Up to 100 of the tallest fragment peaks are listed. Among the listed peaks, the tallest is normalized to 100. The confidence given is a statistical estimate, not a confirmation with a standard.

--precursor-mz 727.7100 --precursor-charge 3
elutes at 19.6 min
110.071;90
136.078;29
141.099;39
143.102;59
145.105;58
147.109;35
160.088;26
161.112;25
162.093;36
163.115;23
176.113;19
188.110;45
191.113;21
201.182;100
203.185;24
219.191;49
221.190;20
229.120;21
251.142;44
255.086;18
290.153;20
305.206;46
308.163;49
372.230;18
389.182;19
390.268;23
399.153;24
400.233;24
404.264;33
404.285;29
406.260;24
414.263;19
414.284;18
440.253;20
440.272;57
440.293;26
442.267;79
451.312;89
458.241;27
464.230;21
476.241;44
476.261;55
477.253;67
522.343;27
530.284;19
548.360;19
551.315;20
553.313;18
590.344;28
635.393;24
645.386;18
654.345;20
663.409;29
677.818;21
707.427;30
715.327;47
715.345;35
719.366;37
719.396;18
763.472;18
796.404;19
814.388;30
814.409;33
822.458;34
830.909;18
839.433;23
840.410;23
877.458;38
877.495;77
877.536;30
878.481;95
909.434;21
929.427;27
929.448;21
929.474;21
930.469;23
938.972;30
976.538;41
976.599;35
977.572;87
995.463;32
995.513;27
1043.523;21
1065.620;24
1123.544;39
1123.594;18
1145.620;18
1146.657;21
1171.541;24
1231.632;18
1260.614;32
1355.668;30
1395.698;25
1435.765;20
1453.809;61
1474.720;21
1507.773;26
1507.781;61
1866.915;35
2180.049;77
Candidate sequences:
- [+304.2054]-VADEFEQHVDNAAK[+304.2054]	probable, 90%
Modified residues: an iTRAQ 8-plex tag on the N-terminus and an iTRAQ 8-plex tag on K14
Formula: C81[13C]14H149N25[15N]2O31
Precursor error: -11.1 ppm
Bonds covered: 9 of 13
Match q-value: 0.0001
Neutral mass: 2180.108 Da
Residues whose order the peaks leave open: A2-D3, F5-E6, N11-A13
Peak annotations: 110.071 (imm H) | 451.312 (y1) | 1123.544 (b7) | 822.458 (y5) | 1260.614 (b8) | 707.427 (y4) | 404.285 (b1) | 590.344 (b3) | 995.513 (b6) | 1474.720 (b10) | 796.404 (y11++) | 719.396 (b4)

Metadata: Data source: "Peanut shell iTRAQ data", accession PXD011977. The sample was obtained from Arachis hypogaea. Conditions of this sample: run type: fraction series; material: shell; extract: high-pH reversed-phase peptide fraction; itraq channels: mixed treatment conditions. Digested with trypsin. MS/MS acquired on TripleTOF 5600.